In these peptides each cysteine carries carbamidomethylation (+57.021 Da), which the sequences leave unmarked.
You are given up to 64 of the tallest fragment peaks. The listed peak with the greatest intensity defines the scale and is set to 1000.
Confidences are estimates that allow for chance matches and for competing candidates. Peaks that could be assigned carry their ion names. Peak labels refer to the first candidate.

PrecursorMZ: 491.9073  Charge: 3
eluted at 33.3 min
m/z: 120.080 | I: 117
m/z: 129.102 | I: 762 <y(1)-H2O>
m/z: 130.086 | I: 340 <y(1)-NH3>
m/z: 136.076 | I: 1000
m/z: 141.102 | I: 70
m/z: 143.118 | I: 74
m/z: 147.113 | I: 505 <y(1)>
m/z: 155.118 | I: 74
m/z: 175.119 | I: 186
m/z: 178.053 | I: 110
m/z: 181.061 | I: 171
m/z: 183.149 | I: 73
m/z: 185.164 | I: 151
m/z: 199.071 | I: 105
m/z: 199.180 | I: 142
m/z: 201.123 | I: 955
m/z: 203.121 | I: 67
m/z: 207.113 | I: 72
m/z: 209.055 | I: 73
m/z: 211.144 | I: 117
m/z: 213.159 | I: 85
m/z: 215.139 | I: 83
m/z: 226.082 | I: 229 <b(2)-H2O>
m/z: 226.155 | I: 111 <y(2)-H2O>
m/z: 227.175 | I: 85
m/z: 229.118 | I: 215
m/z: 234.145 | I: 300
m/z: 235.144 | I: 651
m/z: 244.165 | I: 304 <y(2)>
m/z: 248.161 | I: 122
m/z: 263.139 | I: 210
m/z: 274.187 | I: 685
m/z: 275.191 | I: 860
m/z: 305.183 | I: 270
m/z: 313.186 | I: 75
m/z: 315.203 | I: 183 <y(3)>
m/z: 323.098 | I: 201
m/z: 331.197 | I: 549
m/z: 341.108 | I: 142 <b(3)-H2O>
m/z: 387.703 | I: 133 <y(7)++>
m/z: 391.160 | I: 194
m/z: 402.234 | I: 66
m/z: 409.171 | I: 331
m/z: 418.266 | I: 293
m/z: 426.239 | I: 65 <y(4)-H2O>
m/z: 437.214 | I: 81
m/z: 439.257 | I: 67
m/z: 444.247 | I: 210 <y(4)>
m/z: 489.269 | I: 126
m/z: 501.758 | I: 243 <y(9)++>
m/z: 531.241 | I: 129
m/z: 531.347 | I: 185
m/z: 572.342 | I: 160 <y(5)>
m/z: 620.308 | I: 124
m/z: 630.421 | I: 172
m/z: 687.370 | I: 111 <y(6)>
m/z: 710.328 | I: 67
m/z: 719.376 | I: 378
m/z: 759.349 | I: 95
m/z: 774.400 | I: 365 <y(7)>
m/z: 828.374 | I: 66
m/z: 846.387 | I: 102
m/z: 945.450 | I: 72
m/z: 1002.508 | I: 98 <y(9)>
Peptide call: ENDIDLSDKEAPK
Confidence: almost certain, 99%
Mods: none
Calculated monoisotopic mass: 1472.6995 Da
Error: +0.4 ppm
Intensity explained: 27%
Cleavages seen: 8 of 12
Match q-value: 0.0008
Precursor neutral mass: 1472.700 Da
Residues the ladder does not order: E1-I4, D5-L6

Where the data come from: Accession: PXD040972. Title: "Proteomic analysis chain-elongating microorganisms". Protease used: trypsin. Acquisition details: instrument Q Exactive, fragmentation HCD.